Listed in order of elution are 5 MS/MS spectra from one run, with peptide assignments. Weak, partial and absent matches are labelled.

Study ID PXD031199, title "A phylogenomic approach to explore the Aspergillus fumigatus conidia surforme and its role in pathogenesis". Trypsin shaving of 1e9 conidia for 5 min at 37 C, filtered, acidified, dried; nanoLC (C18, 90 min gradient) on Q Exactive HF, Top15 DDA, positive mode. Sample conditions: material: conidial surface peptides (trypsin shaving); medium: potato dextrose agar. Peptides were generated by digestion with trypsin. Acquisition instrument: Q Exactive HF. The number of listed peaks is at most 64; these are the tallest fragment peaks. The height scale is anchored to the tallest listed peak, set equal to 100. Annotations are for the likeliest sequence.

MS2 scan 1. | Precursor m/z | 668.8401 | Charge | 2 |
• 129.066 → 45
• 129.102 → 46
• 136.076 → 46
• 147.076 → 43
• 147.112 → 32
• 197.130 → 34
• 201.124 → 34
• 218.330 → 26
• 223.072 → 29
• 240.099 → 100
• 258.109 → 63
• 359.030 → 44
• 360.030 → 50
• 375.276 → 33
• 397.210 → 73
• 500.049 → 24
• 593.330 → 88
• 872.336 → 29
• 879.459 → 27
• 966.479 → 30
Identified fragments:
  129.102 y1-H2O
  136.076 immonium Y
  147.112 y1
  197.130 internal PV
  201.124 internal LS
  240.099 b2-H2O
  258.109 b2
  397.210 y3
  593.330 y5
  879.459 y8
  966.479 y9
Peptide call: EQLSGQTPVYSK (0.99)
Modified residues: none | Chemical formula: C58H93N15O21 | Calculated monoisotopic mass: 1335.6670 Da | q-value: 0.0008 | Cleavage: one end was not made by the enzyme | Order taken from the database: E1-Q2, G5-T7, P8-V9, Y10-S11

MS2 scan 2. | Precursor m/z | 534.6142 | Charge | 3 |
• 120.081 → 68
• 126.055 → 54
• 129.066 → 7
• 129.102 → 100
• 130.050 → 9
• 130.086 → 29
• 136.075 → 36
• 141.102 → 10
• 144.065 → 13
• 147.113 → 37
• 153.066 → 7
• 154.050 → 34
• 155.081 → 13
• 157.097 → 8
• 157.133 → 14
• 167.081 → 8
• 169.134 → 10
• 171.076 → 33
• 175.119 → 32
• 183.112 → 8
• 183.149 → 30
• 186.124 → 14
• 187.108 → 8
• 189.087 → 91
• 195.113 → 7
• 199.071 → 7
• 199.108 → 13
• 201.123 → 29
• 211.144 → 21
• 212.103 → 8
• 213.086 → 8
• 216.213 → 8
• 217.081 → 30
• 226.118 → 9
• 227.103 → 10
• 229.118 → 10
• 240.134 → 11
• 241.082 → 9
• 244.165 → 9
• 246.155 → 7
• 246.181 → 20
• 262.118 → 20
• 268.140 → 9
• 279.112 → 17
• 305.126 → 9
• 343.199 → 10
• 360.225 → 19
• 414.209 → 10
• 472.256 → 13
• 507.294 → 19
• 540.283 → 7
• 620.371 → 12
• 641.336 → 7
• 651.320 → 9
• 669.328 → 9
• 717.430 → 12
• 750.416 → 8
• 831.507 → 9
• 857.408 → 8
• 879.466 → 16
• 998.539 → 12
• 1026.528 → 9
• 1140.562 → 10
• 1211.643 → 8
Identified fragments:
  120.081 immonium F
  129.102 y1-H2O
  130.086 y1-NH3
  147.113 y1
  189.087 a2
  199.071 b2-H2O
  217.081 b2
  246.181 y2
  343.199 y3-NH3
  360.225 y3
  414.209 internal EQR
  472.256 internal PLFN
  507.294 y4
  620.371 y5
  717.430 y6
Peptide call: SEEQRPGTPLFNVK (0.99)
Modified residues: none | Chemical formula: C70H112N20O23 | Calculated monoisotopic mass: 1600.8209 Da | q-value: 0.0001 | Cleavage: one end was not made by the enzyme | Order taken from the database: S1-E2, E3-T8

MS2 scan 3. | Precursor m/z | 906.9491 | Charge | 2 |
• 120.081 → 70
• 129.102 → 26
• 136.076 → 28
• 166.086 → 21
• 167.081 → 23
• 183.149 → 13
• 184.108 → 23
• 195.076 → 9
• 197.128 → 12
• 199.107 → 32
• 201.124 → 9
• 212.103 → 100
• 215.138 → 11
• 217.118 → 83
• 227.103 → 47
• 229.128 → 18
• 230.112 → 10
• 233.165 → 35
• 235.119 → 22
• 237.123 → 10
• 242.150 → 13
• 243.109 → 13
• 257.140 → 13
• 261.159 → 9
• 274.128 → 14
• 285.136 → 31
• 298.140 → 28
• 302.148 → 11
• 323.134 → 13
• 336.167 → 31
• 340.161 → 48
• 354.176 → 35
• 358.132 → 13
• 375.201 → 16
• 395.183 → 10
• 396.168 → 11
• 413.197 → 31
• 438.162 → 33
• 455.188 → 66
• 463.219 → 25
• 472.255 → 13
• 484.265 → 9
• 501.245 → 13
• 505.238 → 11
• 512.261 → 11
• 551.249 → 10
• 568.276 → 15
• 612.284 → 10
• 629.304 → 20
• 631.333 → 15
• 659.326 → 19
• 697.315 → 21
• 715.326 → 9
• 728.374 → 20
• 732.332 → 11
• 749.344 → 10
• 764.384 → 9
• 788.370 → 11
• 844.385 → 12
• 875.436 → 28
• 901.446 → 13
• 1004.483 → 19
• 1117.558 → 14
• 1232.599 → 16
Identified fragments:
  120.081 immonium F
  199.107 y2-H2O
  217.118 y2
  242.150 b3
  336.167 y3-H2O
  340.161 internal PNQ
  354.176 y3
  375.201 internal FVQ
  455.188 internal PNQD
  501.245 y4
  512.261 internal VQFH
  568.276 internal PNQDL
  612.284 y5-NH3
  629.304 y5
  697.315 internal PNQDLE
  728.374 y6
  875.436 y7
  1004.483 y8
  1117.558 y9
  1232.599 y10
Peptide call: AGLPNQDLEFVQFHPT (0.99)
Modified residues: none | Chemical formula: C83H121N21O25 | Calculated monoisotopic mass: 1811.8842 Da | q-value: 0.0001 | Cleavage: one end was not made by the enzyme | Order taken from the database: A1-L3, P4-Q6, P15-T16

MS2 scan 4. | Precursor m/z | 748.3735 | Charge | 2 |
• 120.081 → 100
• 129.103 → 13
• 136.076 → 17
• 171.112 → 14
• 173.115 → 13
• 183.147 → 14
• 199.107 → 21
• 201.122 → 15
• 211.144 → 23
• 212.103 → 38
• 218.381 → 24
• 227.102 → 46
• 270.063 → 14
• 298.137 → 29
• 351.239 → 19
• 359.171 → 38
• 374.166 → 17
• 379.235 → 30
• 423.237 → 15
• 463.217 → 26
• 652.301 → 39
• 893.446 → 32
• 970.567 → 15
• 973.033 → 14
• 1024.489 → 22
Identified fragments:
  120.081 immonium F
  183.147 a2
  211.144 b2
  359.171 internal PNF
  423.237 y3
  652.301 y6
  893.446 y8
  1024.489 y9
Peptide call: IPNFMLQGGDFTR (0.70) / IPNFMIQGGDFTR (0.10)
The sequence fits with Ile and with Leu.

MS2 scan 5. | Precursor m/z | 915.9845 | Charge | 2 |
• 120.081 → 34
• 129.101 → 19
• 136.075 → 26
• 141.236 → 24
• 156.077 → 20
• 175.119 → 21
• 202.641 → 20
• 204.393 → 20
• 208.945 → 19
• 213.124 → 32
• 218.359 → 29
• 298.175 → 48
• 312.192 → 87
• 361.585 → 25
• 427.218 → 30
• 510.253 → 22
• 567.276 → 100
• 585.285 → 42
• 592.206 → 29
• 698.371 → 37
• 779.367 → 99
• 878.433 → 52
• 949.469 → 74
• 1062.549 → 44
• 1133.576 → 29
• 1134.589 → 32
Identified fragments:
  136.075 immonium Y
  175.119 y1
  213.124 b2
  312.192 b3
  427.218 b4
  510.253 b5-H2O
  567.276 b6-H2O
  585.285 b6
  698.371 b7
  779.367 y7
  878.433 y8
  949.469 y9
  1062.549 y10
  1133.576 y11
  1134.589 y11 isotope
Peptide call: [+27.9949]-ALVDTGIAIAVPEGTYGR (0.45) / [+27.9949]-ALVDTGLAIAVPEGTYGR (0.45)
The sequence fits with Ile and with Leu.